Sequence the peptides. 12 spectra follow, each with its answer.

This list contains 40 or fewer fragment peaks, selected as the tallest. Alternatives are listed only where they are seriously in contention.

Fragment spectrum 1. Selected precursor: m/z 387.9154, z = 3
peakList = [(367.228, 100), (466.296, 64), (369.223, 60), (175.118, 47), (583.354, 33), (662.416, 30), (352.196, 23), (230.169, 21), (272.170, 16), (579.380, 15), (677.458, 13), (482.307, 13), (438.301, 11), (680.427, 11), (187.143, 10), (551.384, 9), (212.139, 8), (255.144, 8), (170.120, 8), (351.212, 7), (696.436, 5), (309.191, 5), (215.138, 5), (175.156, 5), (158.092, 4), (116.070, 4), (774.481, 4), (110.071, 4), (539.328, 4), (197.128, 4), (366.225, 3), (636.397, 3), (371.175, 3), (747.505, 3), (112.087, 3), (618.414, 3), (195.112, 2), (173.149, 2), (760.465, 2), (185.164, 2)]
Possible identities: {"[+229.1629]-HVLTIPPR": 0.99}
Calculated monoisotopic mass: 1160.7233 Da
Order taken from the database: none
Explained peaks: [(110.07, "H immonium"), (112.09, "R-NH3 immonium"), (158.09, "y1-NH3"), (175.12, "y1"), (187.14, "int(LT-CO)"), (195.11, "int(PP)"), (197.13, "int(LT-H2O)"), (215.14, "int(LT)"), (230.17, "cleaved tag"), (255.14, "y2-NH3"), (272.17, "y2"), (351.21, "y3-H2O"), (352.20, "y3-NH3"), (367.23, "b1"), (369.22, "y3"), (438.30, "a2"), (466.30, "b2"), (482.31, "y4"), (551.38, "a3"), (579.38, "b3"), (583.35, "y5"), (662.42, "b4-H2O"), (680.43, "b4"), (696.44, "y6")]

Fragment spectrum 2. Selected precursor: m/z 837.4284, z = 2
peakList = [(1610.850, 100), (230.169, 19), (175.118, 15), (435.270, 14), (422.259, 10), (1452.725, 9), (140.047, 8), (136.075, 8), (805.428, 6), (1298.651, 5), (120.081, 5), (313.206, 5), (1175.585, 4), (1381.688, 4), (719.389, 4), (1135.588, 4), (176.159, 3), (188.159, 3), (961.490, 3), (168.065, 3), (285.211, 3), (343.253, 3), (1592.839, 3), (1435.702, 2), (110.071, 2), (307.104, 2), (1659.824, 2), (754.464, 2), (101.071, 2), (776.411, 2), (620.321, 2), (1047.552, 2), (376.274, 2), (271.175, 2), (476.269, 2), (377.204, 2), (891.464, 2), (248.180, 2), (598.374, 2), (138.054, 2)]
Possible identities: {"[+229.1629]-M[+15.9949]YSGVGGQVDFLR": 0.90}
Calculated monoisotopic mass: 1672.8446 Da
Order taken from the database: Y2-S3, G4-V5, G6-D10, F11-L12
Explained peaks: [(101.07, "Q immonium"), (120.08, "F immonium"), (136.08, "Y immonium"), (175.12, "y1"), (230.17, "cleaved tag"), (271.18, "y2-NH3"), (377.20, "b1"), (435.27, "y3"), (476.27, "b2-CH4SO"), (620.32, "b4-CH4SO"), (719.39, "b5-CH4SO"), (776.41, "b6-CH4SO"), (805.43, "precursor-CH4SO(2+)"), (891.46, "y8"), (961.49, "b8-CH4SO"), (1047.55, "y10"), (1175.59, "b10-CH4SO")]

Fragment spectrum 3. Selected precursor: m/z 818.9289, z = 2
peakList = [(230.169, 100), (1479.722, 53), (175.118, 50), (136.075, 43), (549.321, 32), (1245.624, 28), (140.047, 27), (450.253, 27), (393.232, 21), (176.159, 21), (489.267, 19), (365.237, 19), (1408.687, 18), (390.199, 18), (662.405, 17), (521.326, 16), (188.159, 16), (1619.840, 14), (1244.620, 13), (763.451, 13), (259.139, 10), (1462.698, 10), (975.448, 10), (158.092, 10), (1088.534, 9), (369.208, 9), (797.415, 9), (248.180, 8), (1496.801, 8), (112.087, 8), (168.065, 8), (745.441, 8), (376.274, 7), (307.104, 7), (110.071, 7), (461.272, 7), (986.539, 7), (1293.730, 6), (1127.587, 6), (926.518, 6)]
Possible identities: {"[+229.1629]-YGVITYSNYATR": 0.99}
Calculated monoisotopic mass: 1635.8460 Da
Order taken from the database: S7-N8, Y9-T11
Explained peaks: [(112.09, "R-NH3 immonium"), (136.08, "Y immonium"), (158.09, "y1-NH3"), (175.12, "y1"), (230.17, "cleaved tag"), (259.14, "y2-NH3"), (365.24, "a1"), (393.23, "b1"), (450.25, "b2"), (521.33, "a3"), (549.32, "b3"), (662.41, "b4"), (745.44, "b5-H2O"), (763.45, "b5"), (926.52, "b6"), (975.45, "y8"), (1088.53, "y9"), (1127.59, "b8"), (1244.62, "y11")]

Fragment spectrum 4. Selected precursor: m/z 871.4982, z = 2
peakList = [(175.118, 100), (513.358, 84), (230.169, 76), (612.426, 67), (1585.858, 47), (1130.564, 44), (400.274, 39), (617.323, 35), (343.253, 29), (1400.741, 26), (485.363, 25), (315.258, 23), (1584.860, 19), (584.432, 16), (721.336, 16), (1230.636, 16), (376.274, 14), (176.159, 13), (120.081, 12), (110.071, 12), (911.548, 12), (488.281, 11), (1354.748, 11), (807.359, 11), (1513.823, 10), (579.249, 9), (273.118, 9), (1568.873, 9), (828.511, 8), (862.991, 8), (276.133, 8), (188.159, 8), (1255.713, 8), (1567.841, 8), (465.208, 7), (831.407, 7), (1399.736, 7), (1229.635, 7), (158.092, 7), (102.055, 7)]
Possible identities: {"[+229.1629]-LGLVPLTSDEVVDR": 0.99}
Calculated monoisotopic mass: 1740.9825 Da
Order taken from the database: P5-D9, V11-D13
Explained peaks: [(102.06, "E immonium"), (158.09, "y1-NH3"), (175.12, "y1"), (230.17, "cleaved tag"), (273.12, "y2-NH3"), (315.26, "a1"), (343.25, "b1"), (400.27, "b2"), (485.36, "a3"), (488.28, "y4"), (513.36, "b3"), (584.43, "a4"), (612.43, "b4"), (617.32, "y5"), (1130.56, "y10"), (1229.64, "y11"), (1399.74, "y13")]

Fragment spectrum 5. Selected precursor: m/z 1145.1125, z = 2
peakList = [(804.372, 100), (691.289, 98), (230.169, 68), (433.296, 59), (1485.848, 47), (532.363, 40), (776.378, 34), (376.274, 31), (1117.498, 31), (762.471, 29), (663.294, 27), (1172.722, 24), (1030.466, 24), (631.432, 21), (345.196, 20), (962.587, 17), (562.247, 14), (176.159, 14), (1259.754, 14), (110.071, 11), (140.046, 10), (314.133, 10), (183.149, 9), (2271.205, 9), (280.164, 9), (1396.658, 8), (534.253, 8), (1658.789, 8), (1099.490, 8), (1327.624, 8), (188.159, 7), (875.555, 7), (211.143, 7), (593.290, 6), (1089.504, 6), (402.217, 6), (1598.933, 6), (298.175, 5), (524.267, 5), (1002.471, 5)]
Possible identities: {"[+229.1629]-DGC[+57.0215]ELPESPISIMVVGK[+229.1629]": 0.99}
Calculated monoisotopic mass: 2288.2162 Da
Order taken from the database: P6-E7, P9-I10
Explained peaks: [(183.15, "int(LP-CO)"), (211.14, "int(LP)"), (230.17, "cleaved tag"), (280.16, "int(SPI-H2O)"), (298.18, "int(SPI)"), (314.13, "int(PES)"), (345.20, "b1"), (376.27, "y1"), (402.22, "b2"), (433.30, "y2"), (524.27, "int(PESPI)"), (532.36, "y3"), (534.25, "a3"), (562.25, "b3"), (631.43, "y4"), (663.29, "a4"), (691.29, "b4"), (762.47, "y5"), (776.38, "a5"), (804.37, "b5"), (875.56, "y6"), (962.59, "y7"), (1002.47, "a7"), (1030.47, "b7"), (1089.50, "a8"), (1099.49, "b8-H2O"), (1117.50, "b8"), (1172.72, "y9"), (1259.75, "y10"), (1327.62, "b10"), (1396.66, "b11-H2O"), (1485.85, "y12"), (1598.93, "y13"), (1658.79, "b13")]

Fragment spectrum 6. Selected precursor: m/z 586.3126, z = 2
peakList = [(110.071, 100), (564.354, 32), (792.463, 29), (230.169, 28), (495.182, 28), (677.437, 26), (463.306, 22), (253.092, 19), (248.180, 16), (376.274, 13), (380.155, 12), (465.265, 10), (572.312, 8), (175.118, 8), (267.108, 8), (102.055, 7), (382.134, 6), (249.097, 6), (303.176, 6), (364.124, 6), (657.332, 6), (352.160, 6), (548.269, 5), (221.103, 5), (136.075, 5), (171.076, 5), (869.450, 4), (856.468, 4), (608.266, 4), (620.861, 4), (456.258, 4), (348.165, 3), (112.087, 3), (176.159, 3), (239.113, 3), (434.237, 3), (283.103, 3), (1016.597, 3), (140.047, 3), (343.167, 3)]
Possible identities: {"[+42.0106]-AEHDLTSK[+229.1629]": 0.99}
Calculated monoisotopic mass: 1170.6084 Da
Order taken from the database: A1-E2
Explained peaks: [(102.06, "E immonium"), (110.07, "H immonium"), (230.17, "cleaved tag"), (239.11, "int(EH-CO)"), (249.10, "int(EH-H2O)"), (253.09, "int(HD)"), (267.11, "int(EH)"), (352.16, "a3"), (364.12, "int(EHD-H2O)"), (376.27, "y1"), (380.16, "b3"), (382.13, "int(EHD)"), (456.26, "y6-H2O(2+)"), (463.31, "y2"), (465.27, "y6(2+)"), (495.18, "b4"), (564.35, "y3"), (608.27, "b5"), (677.44, "y4"), (792.46, "y5")]

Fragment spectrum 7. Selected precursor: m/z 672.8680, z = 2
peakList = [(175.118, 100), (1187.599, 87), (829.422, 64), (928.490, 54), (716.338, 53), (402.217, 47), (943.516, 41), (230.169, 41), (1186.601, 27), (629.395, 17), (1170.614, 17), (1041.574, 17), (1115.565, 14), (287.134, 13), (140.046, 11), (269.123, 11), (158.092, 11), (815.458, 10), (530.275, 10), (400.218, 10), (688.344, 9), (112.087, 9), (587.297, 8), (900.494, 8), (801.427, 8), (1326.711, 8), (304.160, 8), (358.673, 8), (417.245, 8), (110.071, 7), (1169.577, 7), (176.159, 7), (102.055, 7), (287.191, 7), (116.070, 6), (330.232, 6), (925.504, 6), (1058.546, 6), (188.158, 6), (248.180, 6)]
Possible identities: {"[+229.1629]-GDQGELVIER": 0.99}
Calculated monoisotopic mass: 1343.7248 Da
Order taken from the database: none
Explained peaks: [(102.06, "E immonium"), (112.09, "R-NH3 immonium"), (158.09, "y1-NH3"), (175.12, "y1"), (230.17, "cleaved tag"), (287.13, "y2-NH3"), (287.19, "b1"), (304.16, "y2"), (400.22, "y3-NH3"), (402.22, "b2"), (417.25, "y3"), (530.28, "b3"), (587.30, "b4"), (629.40, "y5"), (688.34, "a5"), (716.34, "b5"), (801.43, "a6"), (815.46, "y7"), (829.42, "b6"), (900.49, "a7"), (925.50, "y8-H2O"), (928.49, "b7"), (943.52, "y8"), (1041.57, "b8"), (1058.55, "y9"), (1170.61, "b9")]

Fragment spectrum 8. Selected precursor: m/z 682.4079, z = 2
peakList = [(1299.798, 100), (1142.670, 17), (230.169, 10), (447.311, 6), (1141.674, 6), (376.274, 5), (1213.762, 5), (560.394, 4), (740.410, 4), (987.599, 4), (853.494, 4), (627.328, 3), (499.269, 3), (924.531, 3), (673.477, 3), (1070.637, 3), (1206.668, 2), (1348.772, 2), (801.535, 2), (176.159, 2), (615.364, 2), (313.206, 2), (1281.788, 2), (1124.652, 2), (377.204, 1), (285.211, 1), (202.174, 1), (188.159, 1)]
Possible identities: {"[+229.1629]-M[+15.9949]GEQLLAK[+229.1629]": 0.90}
Calculated monoisotopic mass: 1362.7947 Da
Order taken from the database: G2-E3
Explained peaks: [(230.17, "cleaved tag"), (376.27, "y1"), (377.20, "b1"), (447.31, "y2"), (499.27, "b3-CH4SO"), (560.39, "y3"), (627.33, "b4-CH4SO"), (673.48, "y4"), (740.41, "b5-CH4SO"), (801.54, "y5"), (853.49, "b6-CH4SO"), (924.53, "b7-CH4SO"), (987.60, "y7")]

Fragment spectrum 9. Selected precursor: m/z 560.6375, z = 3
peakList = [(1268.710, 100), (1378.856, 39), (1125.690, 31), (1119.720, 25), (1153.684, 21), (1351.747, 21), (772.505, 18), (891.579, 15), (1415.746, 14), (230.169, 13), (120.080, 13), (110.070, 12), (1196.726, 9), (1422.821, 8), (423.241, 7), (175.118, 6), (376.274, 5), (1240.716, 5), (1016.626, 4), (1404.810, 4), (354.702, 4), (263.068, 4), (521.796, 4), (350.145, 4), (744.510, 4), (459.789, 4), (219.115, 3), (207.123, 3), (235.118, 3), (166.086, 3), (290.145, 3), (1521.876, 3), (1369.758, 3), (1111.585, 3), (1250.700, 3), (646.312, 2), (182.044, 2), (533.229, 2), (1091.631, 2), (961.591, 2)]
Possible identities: {"[+229.1629]-K[+229.1629]GQFPHDM[+15.9949]VF": 0.90}
Calculated monoisotopic mass: 1678.8907 Da
Order taken from the database: K1-Q3, F4-P5
Explained peaks: [(110.07, "H immonium"), (120.08, "F immonium"), (166.09, "y1"), (207.12, "int(PH-CO)"), (230.17, "cleaved tag"), (235.12, "int(PH)"), (263.07, "int(DM[+15.9949])"), (350.15, "int(PHD)"), (744.51, "a3"), (772.51, "b3"), (1016.63, "b5"), (1125.69, "a6"), (1153.68, "b6"), (1240.72, "a7"), (1250.70, "b7-H2O"), (1268.71, "b7"), (1351.75, "b8-CH4SO"), (1415.75, "b8")]

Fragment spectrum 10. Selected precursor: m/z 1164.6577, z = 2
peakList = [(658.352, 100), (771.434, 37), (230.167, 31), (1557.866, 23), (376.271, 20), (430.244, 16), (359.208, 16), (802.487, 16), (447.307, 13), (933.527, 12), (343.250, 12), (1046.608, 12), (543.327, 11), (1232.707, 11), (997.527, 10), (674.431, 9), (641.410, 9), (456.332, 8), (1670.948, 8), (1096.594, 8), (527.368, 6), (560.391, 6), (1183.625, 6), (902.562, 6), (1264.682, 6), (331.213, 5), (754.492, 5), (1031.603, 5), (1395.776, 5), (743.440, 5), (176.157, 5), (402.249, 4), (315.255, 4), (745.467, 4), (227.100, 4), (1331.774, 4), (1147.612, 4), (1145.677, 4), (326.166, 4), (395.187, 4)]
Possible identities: {"[+229.1629]-EALDLPEVSVLMGANLAK[+229.1629]": 0.99}
Calculated monoisotopic mass: 2327.3176 Da
Order taken from the database: P6-E7
Explained peaks: [(227.10, "int(PE)"), (230.17, "cleaved tag"), (326.17, "int(DLP)"), (331.21, "a1"), (359.21, "b1"), (376.27, "y1"), (402.25, "a2"), (430.24, "b2"), (447.31, "y2"), (543.33, "b3"), (560.39, "y3"), (658.35, "b4"), (674.43, "y4"), (743.44, "a5"), (745.47, "y5"), (771.43, "b5"), (802.49, "y6"), (933.53, "y7"), (997.53, "b7"), (1046.61, "y8"), (1096.59, "b8"), (1145.68, "y9"), (1183.63, "b9"), (1232.71, "y10"), (1264.68, "b10-H2O"), (1331.77, "y11"), (1395.78, "b11"), (1557.87, "y13"), (1670.95, "y14")]

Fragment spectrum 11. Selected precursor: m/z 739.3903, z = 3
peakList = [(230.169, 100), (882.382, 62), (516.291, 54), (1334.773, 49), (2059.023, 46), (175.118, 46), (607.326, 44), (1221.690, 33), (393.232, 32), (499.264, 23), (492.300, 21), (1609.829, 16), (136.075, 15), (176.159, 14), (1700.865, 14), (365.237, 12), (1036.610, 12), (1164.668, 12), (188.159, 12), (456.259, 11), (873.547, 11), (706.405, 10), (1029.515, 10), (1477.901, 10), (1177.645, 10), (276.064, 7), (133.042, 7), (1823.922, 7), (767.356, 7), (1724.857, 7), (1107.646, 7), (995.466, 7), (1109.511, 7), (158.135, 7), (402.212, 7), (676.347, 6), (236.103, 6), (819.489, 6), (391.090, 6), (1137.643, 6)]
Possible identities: {"[+229.1629]-YVDC[+57.0215]DIGGAYK[+229.1629]PPFR": 0.99}
Calculated monoisotopic mass: 2215.1502 Da
Order taken from the database: P12-F14
Explained peaks: [(133.04, "C(cam) immonium"), (136.08, "Y immonium"), (175.12, "y1"), (230.17, "cleaved tag"), (276.06, "int(DC[+57.0215])"), (365.24, "a1"), (391.09, "int(DC[+57.0215]D)"), (393.23, "b1"), (402.21, "y3-NH3"), (492.30, "b2"), (499.26, "y4-NH3"), (516.29, "y4"), (607.33, "b3"), (767.36, "b4"), (873.55, "y5"), (882.38, "b5"), (995.47, "b6"), (1036.61, "y6"), (1107.65, "y7"), (1109.51, "b8"), (1164.67, "y8"), (1221.69, "y9"), (1334.77, "y10"), (1609.83, "y12"), (1700.87, "b11"), (1724.86, "y13"), (1823.92, "y14")]

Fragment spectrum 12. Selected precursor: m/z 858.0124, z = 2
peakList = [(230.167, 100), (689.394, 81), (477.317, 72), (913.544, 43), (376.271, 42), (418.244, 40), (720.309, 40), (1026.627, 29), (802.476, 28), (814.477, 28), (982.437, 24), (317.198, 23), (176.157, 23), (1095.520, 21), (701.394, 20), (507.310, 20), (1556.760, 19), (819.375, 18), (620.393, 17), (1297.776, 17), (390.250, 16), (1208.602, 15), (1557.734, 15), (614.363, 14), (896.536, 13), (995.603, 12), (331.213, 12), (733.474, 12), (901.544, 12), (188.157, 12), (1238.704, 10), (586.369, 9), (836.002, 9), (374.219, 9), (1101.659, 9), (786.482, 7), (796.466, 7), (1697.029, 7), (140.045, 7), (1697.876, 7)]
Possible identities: {"[+229.1629]-STPVSLVLPDTK[+229.1629]": 0.99}
Calculated monoisotopic mass: 1714.0282 Da
Order taken from the database: P3-V4, P9-D10
Explained peaks: [(230.17, "cleaved tag"), (317.20, "b1"), (376.27, "y1"), (390.25, "a2"), (418.24, "b2"), (477.32, "y2"), (586.37, "a4"), (614.36, "b4"), (689.39, "y4"), (701.39, "b5"), (786.48, "a6"), (796.47, "b6-H2O"), (802.48, "y5"), (814.48, "b6"), (901.54, "y6"), (913.54, "b7"), (1026.63, "b8"), (1101.66, "y8"), (1238.70, "b10"), (1297.78, "y10")]

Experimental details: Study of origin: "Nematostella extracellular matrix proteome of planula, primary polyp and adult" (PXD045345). Taxon: Nematostella vectensis. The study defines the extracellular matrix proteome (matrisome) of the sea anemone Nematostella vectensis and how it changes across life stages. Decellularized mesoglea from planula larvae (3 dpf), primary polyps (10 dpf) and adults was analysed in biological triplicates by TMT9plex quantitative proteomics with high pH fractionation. The enzyme used for digestion was trypsin. Instrument | Q Exactive.